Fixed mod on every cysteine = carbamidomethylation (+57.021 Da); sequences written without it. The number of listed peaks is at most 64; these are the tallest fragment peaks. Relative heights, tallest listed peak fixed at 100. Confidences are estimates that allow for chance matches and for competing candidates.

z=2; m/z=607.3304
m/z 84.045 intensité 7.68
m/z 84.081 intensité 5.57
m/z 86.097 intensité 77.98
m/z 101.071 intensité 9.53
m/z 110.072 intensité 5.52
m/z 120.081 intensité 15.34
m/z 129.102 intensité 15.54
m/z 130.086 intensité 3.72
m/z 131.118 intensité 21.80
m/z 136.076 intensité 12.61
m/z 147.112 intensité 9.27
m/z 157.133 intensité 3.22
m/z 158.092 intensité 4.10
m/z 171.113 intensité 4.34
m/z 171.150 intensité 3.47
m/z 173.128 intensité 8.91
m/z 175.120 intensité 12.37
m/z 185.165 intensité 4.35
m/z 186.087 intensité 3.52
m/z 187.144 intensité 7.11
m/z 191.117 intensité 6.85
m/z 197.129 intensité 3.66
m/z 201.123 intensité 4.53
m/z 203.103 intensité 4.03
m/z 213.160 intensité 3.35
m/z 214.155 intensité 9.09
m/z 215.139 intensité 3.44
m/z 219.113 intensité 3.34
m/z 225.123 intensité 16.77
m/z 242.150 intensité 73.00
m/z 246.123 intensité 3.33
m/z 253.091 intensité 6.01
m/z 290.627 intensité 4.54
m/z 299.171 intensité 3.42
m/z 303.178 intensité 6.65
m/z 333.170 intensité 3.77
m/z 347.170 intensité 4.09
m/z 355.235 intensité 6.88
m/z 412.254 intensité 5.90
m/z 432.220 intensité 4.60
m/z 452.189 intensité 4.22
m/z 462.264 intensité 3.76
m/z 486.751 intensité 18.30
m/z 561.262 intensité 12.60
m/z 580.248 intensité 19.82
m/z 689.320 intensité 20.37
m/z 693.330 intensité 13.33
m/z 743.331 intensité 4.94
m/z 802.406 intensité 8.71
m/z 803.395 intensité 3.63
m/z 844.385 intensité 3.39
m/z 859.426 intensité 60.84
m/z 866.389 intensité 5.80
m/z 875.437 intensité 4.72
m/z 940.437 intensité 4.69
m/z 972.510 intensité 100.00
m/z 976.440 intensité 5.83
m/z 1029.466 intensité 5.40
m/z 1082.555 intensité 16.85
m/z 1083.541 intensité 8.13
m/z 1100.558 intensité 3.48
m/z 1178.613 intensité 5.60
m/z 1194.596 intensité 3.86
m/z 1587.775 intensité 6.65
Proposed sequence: IQLGLQEEQR, 99%
Molecular formula: C51H88N16O18; Monoisotopic mass: 1212.6463 Da; Explained intensity: 62%; Cleavages seen: 8 of 9; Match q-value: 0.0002; Measured neutral mass: 1212.646 Da
What each peak is:
m/z 84.045 intensité 7.68 [imm. E-H2O]
m/z 84.081 intensité 5.57 [?]
m/z 86.097 intensité 77.98 [imm. L/I]
m/z 101.071 intensité 9.53 [imm. Q]
m/z 110.072 intensité 5.52 [?]
m/z 120.081 intensité 15.34 [?]
m/z 129.102 intensité 15.54 [?]
m/z 130.086 intensité 3.72 [?]
m/z 131.118 intensité 21.80 [?]
m/z 136.076 intensité 12.61 [?]
m/z 147.112 intensité 9.27 [?]
m/z 157.133 intensité 3.22 [?]
m/z 158.092 intensité 4.10 [y1-NH3]
m/z 171.113 intensité 4.34 [int(LG)]
m/z 171.150 intensité 3.47 [?]
m/z 173.128 intensité 8.91 [?]
m/z 175.120 intensité 12.37 [y1]
m/z 185.165 intensité 4.35 [?]
m/z 186.087 intensité 3.52 [?]
m/z 187.144 intensité 7.11 [?]
m/z 191.117 intensité 6.85 [?]
m/z 197.129 intensité 3.66 [?]
m/z 201.123 intensité 4.53 [?]
m/z 203.103 intensité 4.03 [?]
m/z 213.160 intensité 3.35 [?]
m/z 214.155 intensité 9.09 [a2]
m/z 215.139 intensité 3.44 [?]
m/z 219.113 intensité 3.34 [?]
m/z 225.123 intensité 16.77 [b2-NH3]
m/z 242.150 intensité 73.00 [b2]
m/z 246.123 intensité 3.33 [?]
m/z 253.091 intensité 6.01 [?]
m/z 290.627 intensité 4.54 [?]
m/z 299.171 intensité 3.42 [int(QLG)]
m/z 303.178 intensité 6.65 [y2]
m/z 333.170 intensité 3.77 [?]
m/z 347.170 intensité 4.09 [?]
m/z 355.235 intensité 6.88 [b3]
m/z 412.254 intensité 5.90 [b4]
m/z 432.220 intensité 4.60 [y3]
m/z 452.189 intensité 4.22 [?]
m/z 462.264 intensité 3.76 [?]
m/z 486.751 intensité 18.30 [?]
m/z 561.262 intensité 12.60 [y4]
m/z 580.248 intensité 19.82 [?]
m/z 689.320 intensité 20.37 [y5]
m/z 693.330 intensité 13.33 [?]
m/z 743.331 intensité 4.94 [?]
m/z 802.406 intensité 8.71 [y6]
m/z 803.395 intensité 3.63 [?]
m/z 844.385 intensité 3.39 [?]
m/z 859.426 intensité 60.84 [y7]
m/z 866.389 intensité 5.80 [?]
m/z 875.437 intensité 4.72 [?]
m/z 940.437 intensité 4.69 [?]
m/z 972.510 intensité 100.00 [y8]
m/z 976.440 intensité 5.83 [?]
m/z 1029.466 intensité 5.40 [?]
m/z 1082.555 intensité 16.85 [y9-H2O]
m/z 1083.541 intensité 8.13 [y9-NH3]
m/z 1100.558 intensité 3.48 [?]
m/z 1178.613 intensité 5.60 [?]
m/z 1194.596 intensité 3.86 [?]
m/z 1587.775 intensité 6.65 [?]

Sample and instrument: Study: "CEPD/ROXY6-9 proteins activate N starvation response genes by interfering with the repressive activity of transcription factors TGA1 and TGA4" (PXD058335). The sample was taken from Arabidopsis thaliana. enzyme=trypsin. Note that the instrument was Q Exactive HF. Peaks come from MaxQuant's processed lists, in which most multiply charged fragments are given as 1+.